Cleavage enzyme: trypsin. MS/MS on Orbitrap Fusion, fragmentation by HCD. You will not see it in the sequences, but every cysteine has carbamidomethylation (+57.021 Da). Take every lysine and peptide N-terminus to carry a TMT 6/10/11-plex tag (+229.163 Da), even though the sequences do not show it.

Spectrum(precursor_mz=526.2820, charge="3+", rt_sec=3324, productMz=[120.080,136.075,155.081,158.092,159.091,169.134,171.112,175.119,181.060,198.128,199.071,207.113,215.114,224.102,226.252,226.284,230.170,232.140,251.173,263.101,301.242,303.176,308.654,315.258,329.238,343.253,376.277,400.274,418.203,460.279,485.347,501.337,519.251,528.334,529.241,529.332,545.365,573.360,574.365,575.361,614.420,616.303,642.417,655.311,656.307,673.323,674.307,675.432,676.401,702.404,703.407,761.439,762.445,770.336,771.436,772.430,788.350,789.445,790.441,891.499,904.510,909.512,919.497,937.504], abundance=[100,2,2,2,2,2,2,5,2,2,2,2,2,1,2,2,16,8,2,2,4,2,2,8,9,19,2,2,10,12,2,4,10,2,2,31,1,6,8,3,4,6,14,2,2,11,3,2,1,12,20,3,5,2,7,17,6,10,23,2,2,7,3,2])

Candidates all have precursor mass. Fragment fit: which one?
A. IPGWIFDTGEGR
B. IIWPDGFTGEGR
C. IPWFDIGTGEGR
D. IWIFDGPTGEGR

Answer: D

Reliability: 99%
Fragment ions: imm F at 120.080, int. GP at 155.081, y1-NH3 at 158.092, imm W at 159.091, y1 at 175.119, y2-NH3 at 215.114, intact tag at 230.170, y2 at 232.140, int. FD at 263.101, y6++ at 308.654, a1 at 315.258, b1 at 343.253, y4 at 418.203, a2 at 501.337, y5 at 519.251, b2 at 529.332, a3 at 614.420, y6 at 616.303, b3 at 642.417, y7-H2O at 655.311, y7 at 673.323, y8-H2O at 770.336, y8 at 788.350, b5 at 904.510